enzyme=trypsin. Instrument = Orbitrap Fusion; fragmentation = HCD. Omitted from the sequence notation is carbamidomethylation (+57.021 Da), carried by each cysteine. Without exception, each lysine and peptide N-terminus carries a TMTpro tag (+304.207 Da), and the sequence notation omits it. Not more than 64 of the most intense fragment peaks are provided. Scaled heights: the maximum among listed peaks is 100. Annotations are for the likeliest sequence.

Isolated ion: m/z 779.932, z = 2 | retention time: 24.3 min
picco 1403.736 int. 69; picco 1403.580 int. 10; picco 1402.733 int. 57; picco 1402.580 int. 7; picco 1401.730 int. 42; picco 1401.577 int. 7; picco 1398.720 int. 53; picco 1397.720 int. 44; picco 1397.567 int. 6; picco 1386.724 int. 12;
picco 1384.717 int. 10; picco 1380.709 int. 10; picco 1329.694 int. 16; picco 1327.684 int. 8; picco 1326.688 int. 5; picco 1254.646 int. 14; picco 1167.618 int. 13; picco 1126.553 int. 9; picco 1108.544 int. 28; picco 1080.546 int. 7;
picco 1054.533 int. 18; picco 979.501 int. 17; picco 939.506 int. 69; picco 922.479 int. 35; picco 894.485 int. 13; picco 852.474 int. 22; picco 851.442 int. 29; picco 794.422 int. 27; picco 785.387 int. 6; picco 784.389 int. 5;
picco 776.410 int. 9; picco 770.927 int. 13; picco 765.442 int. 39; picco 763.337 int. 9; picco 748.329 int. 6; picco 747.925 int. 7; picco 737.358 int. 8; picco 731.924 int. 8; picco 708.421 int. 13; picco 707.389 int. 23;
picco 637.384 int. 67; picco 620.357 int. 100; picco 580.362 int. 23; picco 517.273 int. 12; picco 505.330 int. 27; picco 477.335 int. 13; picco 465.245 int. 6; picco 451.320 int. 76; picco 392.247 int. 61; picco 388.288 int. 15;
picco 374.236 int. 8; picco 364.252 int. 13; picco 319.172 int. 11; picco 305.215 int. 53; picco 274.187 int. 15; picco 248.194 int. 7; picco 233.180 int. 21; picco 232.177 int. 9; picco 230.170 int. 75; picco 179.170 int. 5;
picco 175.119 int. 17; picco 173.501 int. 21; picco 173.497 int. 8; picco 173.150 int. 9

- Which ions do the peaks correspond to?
  - y1, 451.32
- y2, 580.36
- y3, 637.38
- y4, 708.42
- y5, 765.44
- y6, 852.47
- y7, 939.51
- y8, 1054.53
- y9, 1167.62
- b1, 392.25
- b2, 505.33
- b3, 620.36
- b4, 707.39
- b5, 794.42
- b6, 851.44
- b7, 922.48
- b8, 979.50
- b9, 1108.54
- b5-H2O, 776.41
- a1, 364.25
- a2, 477.34
- a7, 894.49
- a9, 1080.55
- prec-H2O 2+, 770.93
- intact tag, 305.22

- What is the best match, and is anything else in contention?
  * SLDSSGAGEK (0.99)

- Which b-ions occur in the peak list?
  b1, b2, b3, b4, b5, b6, b7, b8 and b9.

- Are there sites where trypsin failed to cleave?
  It has none.